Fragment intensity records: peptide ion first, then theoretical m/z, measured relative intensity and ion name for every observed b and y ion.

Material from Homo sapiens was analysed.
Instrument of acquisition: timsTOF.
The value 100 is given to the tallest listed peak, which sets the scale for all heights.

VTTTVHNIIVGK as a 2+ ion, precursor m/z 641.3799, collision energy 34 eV
#1 201.123 → 65 b2
#2 204.134 → 41 y2
#3 303.203 → 58 y3
#4 403.219 → 37 b4
#5 416.287 → 33 y4
#6 502.287 → 57 b5
#7 529.371 → 82 y5
#8 639.346 → 46 b6
#9 643.414 → 62 y6
#10 753.389 → 71 b7
#11 780.473 → 92 y7
#12 866.473 → 30 b8
#13 879.541 → 100 y8
#14 979.557 → 43 b9
#15 980.589 → 85 y9
#16 1078.625 → 46 b10
#17 1081.636 → 74 y10
#18 1135.647 → 48 b11
#19 1182.684 → 34 y11

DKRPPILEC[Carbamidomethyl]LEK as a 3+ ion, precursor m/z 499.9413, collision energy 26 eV
#1 400.230 → 100 b3
#2 475.277 → 80 b8(2+)
#3 549.270 → 44 y4
#4 549.797 → 85 y9(2+)
#5 627.847 → 91 y10(2+)
#6 678.313 → 28 y5
#7 707.420 → 73 b6
#8 791.397 → 23 y6
#9 820.504 → 86 b7
#10 949.547 → 30 b8

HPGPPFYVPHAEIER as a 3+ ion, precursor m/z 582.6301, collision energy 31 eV
#1 235.119 → 58 b2
#2 292.140 → 44 b3
#3 304.162 → 35 y2
#4 377.696 → 43 y6(2+)
#5 417.246 → 31 y3
#6 426.222 → 96 y7(2+)
#7 546.288 → 41 y4
#8 557.288 → 32 y9(2+)
#9 617.325 → 38 y5
#10 630.822 → 46 y10(2+)
#11 633.314 → 26 b6
#12 727.875 → 46 y12(2+)
#13 754.384 → 24 y6
#14 756.386 → 64 y13(2+)
#15 796.378 → 18 b7
#16 804.912 → 45 y14(2+)
#17 851.437 → 100 y7
#18 895.446 → 45 b8
#19 950.505 → 47 y8
#20 1357.690 → 21 y11

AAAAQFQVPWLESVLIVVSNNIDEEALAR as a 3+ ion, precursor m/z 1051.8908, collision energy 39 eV
#1 246.156 → 81 y2
#2 413.214 → 33 b5
#3 430.277 → 100 y4
#4 559.320 → 81 y5
#5 688.341 → 83 b7
#6 787.410 → 84 b8
#7 803.389 → 34 y7
#8 1144.559 → 49 y10
#9 1231.591 → 43 y11

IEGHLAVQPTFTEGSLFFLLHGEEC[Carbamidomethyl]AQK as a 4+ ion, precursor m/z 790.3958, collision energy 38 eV
#1 311.171 → 55 b6(2+)
#2 346.208 → 42 y3
#3 424.735 → 74 b8(2+)
#4 437.214 → 37 b4
#5 473.261 → 29 b9(2+)
#6 479.706 → 67 y8(2+)
#7 506.239 → 73 y4
#8 523.785 → 52 b10(2+)
#9 536.248 → 45 y9(2+)
#10 550.298 → 25 b5
#11 621.336 → 46 b6
#12 635.282 → 48 y5
#13 647.843 → 68 b12(2+)
#14 666.324 → 23 y11(2+)
#15 720.404 → 63 b7
#16 739.858 → 64 y12(2+)
#17 740.875 → 73 b14(2+)
#18 764.324 → 49 y6
#19 821.346 → 38 y7
#20 839.917 → 67 y14(2+)
#21 848.462 → 90 b8
#22 868.427 → 44 y15(2+)
#23 932.949 → 34 y16(2+)
#24 945.515 → 52 b9
#25 958.405 → 34 y8
#26 983.472 → 59 y17(2+)
#27 1046.563 → 12 b10
#28 1057.007 → 100 y18(2+)
#29 1071.489 → 38 y9
#30 1107.530 → 93 y19(2+)
#31 1156.057 → 79 y20(2+)
#32 1184.573 → 27 y10
#33 1193.631 → 22 b11

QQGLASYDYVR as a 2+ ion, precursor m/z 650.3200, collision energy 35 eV
#1 257.124 → 4 b2
#2 274.187 → 8 y2
#3 314.146 → 4 b3
#4 427.230 → 2 b4
#5 437.251 → 34 y3
#6 498.267 → 9 b5
#7 552.278 → 32 y4
#8 585.299 → 5 b6
#9 715.341 → 44 y5
#10 748.362 → 2 b7
#11 802.373 → 83 y6
#12 863.389 → 5 b8
#13 873.410 → 100 y7
#14 986.494 → 10 y8
#15 1026.453 → 6 b9
#16 1043.516 → 59 y9
#17 1171.574 → 3 y10

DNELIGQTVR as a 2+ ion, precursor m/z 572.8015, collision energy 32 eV
#1 230.077 → 18 b2
#2 359.120 → 43 b3
#3 375.235 → 14 y3
#4 472.204 → 21 b4
#5 503.294 → 17 y4
#6 560.315 → 30 y5
#7 673.399 → 100 y6
#8 770.368 → 16 b7
#9 786.483 → 17 y7
#10 915.526 → 16 y8

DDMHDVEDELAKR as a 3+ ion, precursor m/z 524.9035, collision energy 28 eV
#1 303.214 → 25 y2
#2 307.597 → 40 b5(2+)
#3 366.206 → 35 y6(2+)
#4 374.251 → 100 y3
#5 430.727 → 31 y7(2+)
#6 479.166 → 65 b8(2+)
#7 487.335 → 21 y4
#8 499.161 → 8 b4
#9 537.775 → 41 y9(2+)
#10 600.230 → 34 b10(2+)
#11 606.304 → 32 y10(2+)
#12 614.188 → 39 b5
#13 616.378 → 25 y5
#14 671.825 → 17 y11(2+)
#15 713.256 → 30 b6
#16 729.338 → 41 y12(2+)
#17 731.405 → 23 y6
#18 842.299 → 18 b7
#19 860.447 → 12 y7
#20 957.325 → 11 b8
#21 959.516 → 18 y8
#22 1074.543 → 13 y9
#23 1086.368 → 10 b9
#24 1199.452 → 23 b10

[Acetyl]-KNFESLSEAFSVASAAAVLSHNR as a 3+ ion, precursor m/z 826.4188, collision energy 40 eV
#1 257.130 → 54 y4(2+)
#2 289.162 → 33 y2
#3 381.195 → 46 b6(2+)
#4 398.725 → 56 y7(2+)
#5 426.221 → 53 y3
#6 432.224 → 40 b3
#7 469.762 → 52 y9(2+)
#8 513.253 → 75 y4
#9 513.278 → 29 y10(2+)
#10 524.751 → 50 b9(2+)
#11 548.797 → 57 y11(2+)
#12 561.267 → 44 b4
#13 598.285 → 56 b10(2+)
#14 598.331 → 28 y12(2+)
#15 626.337 → 28 y5
#16 641.801 → 24 b11(2+)
#17 641.847 → 50 y13(2+)
#18 648.299 → 40 b5
#19 725.405 → 35 y6
#20 726.854 → 35 b13(2+)
#21 761.383 → 30 b6
#22 796.442 → 65 y7
#23 815.421 → 100 y16(2+)
#24 841.407 → 26 b16(2+)
#25 848.415 → 26 b7
#26 858.937 → 27 y17(2+)
#27 867.480 → 25 y8
#28 926.460 → 30 b18(2+)
#29 938.517 → 24 y9
#30 958.995 → 42 y19(2+)
#31 977.457 → 54 b8
#32 1023.516 → 28 y20(2+)
#33 1025.549 → 55 y10
#34 1026.518 → 20 b20(2+)
#35 1048.495 → 34 b9
#36 1096.586 → 22 y11
#37 1195.654 → 25 y12
#38 1282.595 → 32 b11
#39 1282.686 → 26 y13
#40 1381.663 → 13 b12

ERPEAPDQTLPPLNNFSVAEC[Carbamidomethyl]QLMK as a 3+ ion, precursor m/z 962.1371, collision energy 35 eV
#1 278.153 → 25 y2
#2 286.151 → 33 b2
#3 391.237 → 35 y3
#4 462.215 → 21 b8(2+)
#5 512.246 → 7 b4
#6 512.738 → 44 b9(2+)
#7 519.296 → 24 y4
#8 569.280 → 39 b10(2+)
#9 583.283 → 15 b5
#10 606.791 → 32 y10(2+)
#11 617.807 → 29 b11(2+)
#12 663.813 → 18 y11(2+)
#13 666.333 → 18 b12(2+)
#14 679.327 → 19 y5
#15 680.336 → 37 b6
#16 722.875 → 31 b13(2+)
#17 779.897 → 19 b14(2+)
#18 795.363 → 35 b7
#19 808.369 → 25 y6
#20 836.918 → 21 b15(2+)
#21 874.429 → 74 y15(2+)
#22 879.406 → 10 y7
#23 910.452 → 15 b16(2+)
#24 923.422 → 26 b8
#25 930.971 → 16 y16(2+)
#26 953.968 → 16 b17(2+)
#27 978.475 → 31 y8
#28 981.495 → 10 y17(2+)
#29 1003.503 → 40 b18(2+)
#30 1024.469 → 14 b9
#31 1039.021 → 21 b19(2+)
#32 1065.507 → 18 y9
#33 1103.542 → 63 b20(2+)
#34 1137.553 → 100 b10
#35 1151.564 → 18 y20(2+)
#36 1183.558 → 34 b21(2+)
#37 1212.575 → 21 y10
#38 1247.587 → 29 b22(2+)
#39 1300.130 → 25 y23(2+)
#40 1304.129 → 11 b23(2+)
#41 1369.649 → 19 b24(2+)
#42 1444.743 → 12 b13
#43 1553.745 → 20 y13
#44 1650.798 → 14 y14

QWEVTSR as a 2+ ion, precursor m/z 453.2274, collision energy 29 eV
#1 262.151 → 11 y2
#2 315.145 → 10 b2
#3 363.199 → 36 y3
#4 444.188 → 12 b3
#5 462.267 → 42 y4
#6 591.310 → 100 y5
#7 731.336 → 5 b6
#8 777.389 → 8 y6